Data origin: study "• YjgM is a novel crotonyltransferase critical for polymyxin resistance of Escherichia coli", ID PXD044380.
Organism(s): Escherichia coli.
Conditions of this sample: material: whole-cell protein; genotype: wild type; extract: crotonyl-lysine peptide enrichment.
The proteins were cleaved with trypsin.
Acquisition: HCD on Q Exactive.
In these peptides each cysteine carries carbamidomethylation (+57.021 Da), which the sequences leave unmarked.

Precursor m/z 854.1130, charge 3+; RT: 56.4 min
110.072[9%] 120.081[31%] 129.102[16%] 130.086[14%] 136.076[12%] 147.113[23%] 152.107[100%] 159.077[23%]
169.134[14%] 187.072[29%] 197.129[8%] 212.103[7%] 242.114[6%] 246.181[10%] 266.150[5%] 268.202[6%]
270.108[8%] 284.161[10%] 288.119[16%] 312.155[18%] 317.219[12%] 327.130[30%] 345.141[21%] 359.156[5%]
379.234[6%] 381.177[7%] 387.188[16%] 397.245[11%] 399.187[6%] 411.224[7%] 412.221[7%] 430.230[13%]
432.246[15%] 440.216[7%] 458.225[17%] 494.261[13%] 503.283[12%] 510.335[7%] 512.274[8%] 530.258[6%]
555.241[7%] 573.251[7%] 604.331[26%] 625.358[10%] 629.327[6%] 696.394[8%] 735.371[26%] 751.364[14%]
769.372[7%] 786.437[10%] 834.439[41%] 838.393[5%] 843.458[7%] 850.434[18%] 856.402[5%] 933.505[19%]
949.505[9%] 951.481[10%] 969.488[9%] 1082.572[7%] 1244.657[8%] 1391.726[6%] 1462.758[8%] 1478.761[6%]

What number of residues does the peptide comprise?
Peptide length = 24 residues.

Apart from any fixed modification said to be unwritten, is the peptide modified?
Yes, the following: crotonylation on K15 and oxidation on M18.

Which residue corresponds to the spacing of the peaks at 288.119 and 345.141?
The gap equals 57.022 and corresponds to glycine (G), which has a residue mass of 57.021.

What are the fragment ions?
imm F = 120.081; y1-H2O = 129.102; y1-NH3 = 130.086; y1 = 147.113; a2 = 159.077; internal-PV-CO = 169.134; b2 = 187.072; internal-PV = 197.129; y2 = 246.181; internal-PVS-H2O = 266.150; b3-H2O = 270.108; internal-PVS = 284.161; b3 = 288.119; internal-DK[Crotonyl] = 312.155; y3 = 317.219; b4-H2O = 327.130; b4 = 345.141; internal-TADA = 359.156; internal-TGID = 387.188; internal-PVSL = 397.245; internal-DPVS = 399.187; internal-DK[Crotonyl]V = 411.224; a5 = 430.230; y4 = 432.246; b5-H2O = 440.216; b5 = 458.225; y5 = 503.283; internal-AFDK[Crotonyl] = 530.258; b6-H2O = 555.241; b6 = 573.251; y6 = 604.331; y7 = 751.364; b8 = 769.372; y8-CH4SO = 786.437; b9-H2O = 838.393; y8 = 850.434; b9 = 856.402; y9 = 949.505; b10-H2O = 951.481; b10 = 969.488; b11 = 1082.572; y13 = 1478.761

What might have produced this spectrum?
DATGIDPVSLIAFDK[Crotonyl]VVM[Oxidation]TADAVK
Conf.: high, 99%

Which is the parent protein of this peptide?
Large ribosomal subunit protein uL4 (rplD, P60725), residues 171 to 194.

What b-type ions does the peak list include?
b2, b3, b4, b5, b6, b8, b9, b10 and b11.

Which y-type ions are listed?
y1, y2, y3, y4, y5, y6, y7, y8, y9 and y13.